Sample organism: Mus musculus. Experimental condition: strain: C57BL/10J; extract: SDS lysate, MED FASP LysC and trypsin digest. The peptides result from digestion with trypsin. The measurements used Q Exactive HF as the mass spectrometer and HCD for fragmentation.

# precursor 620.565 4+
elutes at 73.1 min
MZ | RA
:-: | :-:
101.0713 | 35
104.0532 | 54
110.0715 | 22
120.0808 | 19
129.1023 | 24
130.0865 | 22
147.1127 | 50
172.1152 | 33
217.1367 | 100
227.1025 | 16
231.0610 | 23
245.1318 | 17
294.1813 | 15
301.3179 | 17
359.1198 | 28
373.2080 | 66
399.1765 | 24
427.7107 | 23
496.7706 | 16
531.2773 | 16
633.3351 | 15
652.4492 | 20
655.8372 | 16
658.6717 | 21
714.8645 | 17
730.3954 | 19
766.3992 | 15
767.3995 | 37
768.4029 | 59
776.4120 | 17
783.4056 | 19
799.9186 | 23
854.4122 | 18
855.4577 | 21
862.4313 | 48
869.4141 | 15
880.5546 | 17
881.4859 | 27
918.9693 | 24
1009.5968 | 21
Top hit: MLFNHIGDGALPRSDPNLSAPEK - firm
Mods: none; Explained intensity: 58%; Backbone bonds with an ion: 11 of 22; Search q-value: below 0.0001; Observed mass: 2478.231 Da; Stretches of unproven order: F3-N4, G7-D8, G9-L11, P12-D15, P16-L18, S19-A20, P21-E22
Fragment matches: 104.0532 Imm-M, 110.0715 Imm-H, 120.0808 Imm-F, 129.1023 y1-H2O, 130.0865 y1-NH3, 147.1127 y1, 217.1367 a2, 227.1025 int PE, 245.1318 b2, 373.2080 y3, 399.1765 int FNH, 531.2773 y5, 655.8372 y12²⁺, 658.6717 y19³⁺, 767.3995 y15-H2O²⁺, 776.4120 y15²⁺, 783.4056 y22³⁺, 855.4577 y8, 862.4313 y17²⁺, 918.9693 y18²⁺